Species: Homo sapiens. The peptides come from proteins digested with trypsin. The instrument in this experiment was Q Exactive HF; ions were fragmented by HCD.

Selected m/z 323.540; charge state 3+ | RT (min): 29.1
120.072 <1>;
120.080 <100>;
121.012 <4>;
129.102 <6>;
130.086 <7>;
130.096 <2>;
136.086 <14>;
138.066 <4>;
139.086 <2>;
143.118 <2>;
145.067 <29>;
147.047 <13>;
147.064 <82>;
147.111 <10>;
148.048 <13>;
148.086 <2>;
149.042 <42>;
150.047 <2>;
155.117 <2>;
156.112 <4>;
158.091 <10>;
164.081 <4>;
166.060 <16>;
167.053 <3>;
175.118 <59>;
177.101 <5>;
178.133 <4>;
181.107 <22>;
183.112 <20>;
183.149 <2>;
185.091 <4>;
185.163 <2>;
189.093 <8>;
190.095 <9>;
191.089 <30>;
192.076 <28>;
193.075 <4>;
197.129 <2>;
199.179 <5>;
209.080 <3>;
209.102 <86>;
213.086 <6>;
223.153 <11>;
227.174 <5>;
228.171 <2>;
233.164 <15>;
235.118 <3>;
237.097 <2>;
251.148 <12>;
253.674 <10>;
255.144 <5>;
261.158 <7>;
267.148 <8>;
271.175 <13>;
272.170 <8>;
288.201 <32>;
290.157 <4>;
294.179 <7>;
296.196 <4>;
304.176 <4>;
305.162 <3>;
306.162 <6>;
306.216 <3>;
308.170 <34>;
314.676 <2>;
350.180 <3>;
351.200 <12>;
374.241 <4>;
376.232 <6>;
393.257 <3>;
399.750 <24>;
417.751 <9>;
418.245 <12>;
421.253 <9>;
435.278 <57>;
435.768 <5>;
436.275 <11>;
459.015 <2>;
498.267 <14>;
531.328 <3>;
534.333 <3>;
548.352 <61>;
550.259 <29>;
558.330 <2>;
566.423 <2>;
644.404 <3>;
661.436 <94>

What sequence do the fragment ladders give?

From precursor m/z 323.540 and charge 3+, the neutral mass comes to 967.598 Da.

y series, read from the C-terminus, starting from water plus a proton (19.018):
y1 175.118: +156.100 = R
y2 288.201: +113.083 = L/I
y4 548.352: +260.151 = a mass that would fit F + L/I
y5 661.436: +113.084 = L/I
The gap from the last y ion to the whole peptide (MH+) is 307.17, which corresponds to residues left unassigned

Starting from a proton (1.007), the b series reads from the N-terminus:
b(n) 308.170: +307.163 = residues left unassigned
b(n) 421.253: +113.083 = L/I
b(n) 534.333: +113.080 = L/I
(MH+ - H2O) less the final b ion: 416.26 = residues left unassigned

Given the precursor mass, the b ion at 534.333 and the y ion at 288.201 break bonds that are 147.08 apart: F

Reading, N- to C-terminus: [gap 307.163]LLFLR (unresolved stretches are given as masses). Read L as L or I.

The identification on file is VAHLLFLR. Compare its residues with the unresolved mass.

307.163: VAH, 307.164 by calculation
Calculated mass 967.597 Da; observed 967.598 Da.

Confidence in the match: firm
Assigned peaks: 120.080 -> immonium F, 143.118 -> a2, 158.091 -> y1-NH3, 175.118 -> y1, 181.107 -> internal AH-CO, 199.179 -> internal LL-CO, 209.102 -> internal AH, 223.153 -> internal HL-CO, 227.174 -> internal LL, 233.164 -> internal LF-CO, 251.148 -> internal HL, 261.158 -> internal LF, 271.175 -> y2-NH3, 288.201 -> y2, 290.157 -> b3-H2O, 308.170 -> b3, 374.241 -> internal LLF, 393.257 -> a4, 399.750 -> y6 2+, 418.245 -> y3-NH3, 421.253 -> b4, 531.328 -> y4-NH3, 534.333 -> b5, 548.352 -> y4, 644.404 -> y5-NH3, 661.436 -> y5